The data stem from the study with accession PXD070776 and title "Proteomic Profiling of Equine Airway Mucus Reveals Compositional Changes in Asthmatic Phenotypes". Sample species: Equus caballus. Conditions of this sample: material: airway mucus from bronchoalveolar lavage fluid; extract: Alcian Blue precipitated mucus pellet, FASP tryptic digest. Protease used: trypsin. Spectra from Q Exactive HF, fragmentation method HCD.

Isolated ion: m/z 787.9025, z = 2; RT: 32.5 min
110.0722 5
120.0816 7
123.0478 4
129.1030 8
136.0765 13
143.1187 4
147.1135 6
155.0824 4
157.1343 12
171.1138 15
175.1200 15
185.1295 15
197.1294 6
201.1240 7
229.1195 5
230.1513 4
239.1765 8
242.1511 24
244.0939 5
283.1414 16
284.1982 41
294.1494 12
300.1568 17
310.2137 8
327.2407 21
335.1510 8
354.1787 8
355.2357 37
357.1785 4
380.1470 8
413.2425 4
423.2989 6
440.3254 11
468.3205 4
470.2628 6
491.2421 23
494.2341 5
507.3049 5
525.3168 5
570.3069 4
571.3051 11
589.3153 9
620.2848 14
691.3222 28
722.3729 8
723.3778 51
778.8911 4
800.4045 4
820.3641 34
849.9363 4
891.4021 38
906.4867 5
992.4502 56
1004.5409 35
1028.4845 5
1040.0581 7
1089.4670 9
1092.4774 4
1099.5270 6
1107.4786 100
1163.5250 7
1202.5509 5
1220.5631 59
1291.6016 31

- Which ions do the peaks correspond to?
  y1 (175.1200), y2 (335.1510), y4 (491.2421), y5 (620.2848), y6 (691.3222), y7 (820.3641), y8 (891.4021), y9 (992.4502), y10 (1107.4786), y11 (1220.5631), y12 (1291.6016), b2 (171.1138), b3 (284.1982), b4 (355.2357), b5 (468.3205), y10-H2O (1089.4670), y11-H2O (1202.5509), a2 (143.1187), a4 (327.2407), a5 (440.3254), p-H2O++ (778.8911), internal-LA-CO (157.1343), internal-LA (185.1295), internal-LD-CO (201.1240), internal-LD (229.1195), internal-GLA (242.1511), internal-ALD (300.1568), internal-AEGV (357.1785), internal-LALD (413.2425)

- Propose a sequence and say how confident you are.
  LGLALDTAEAEGVC[Carbamidomethyl]R
Estimated confidence: near certain

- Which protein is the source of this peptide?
  EF-hand domain-containing protein (A0A9L0RI54), residues 196 to 210; it is shared, with other genes numbering 2.

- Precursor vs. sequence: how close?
  m/z calculated: 787.8958. Resulting error: +8.5 ppm.

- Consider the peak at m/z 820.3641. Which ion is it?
  Assignment for m/z 820.3641: y7, i.e. the last 7 residues (EAEGVCR), charge 1+.

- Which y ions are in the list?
  y1, y2, y4, y5, y6, y7, y8, y9, y10, y11 and y12.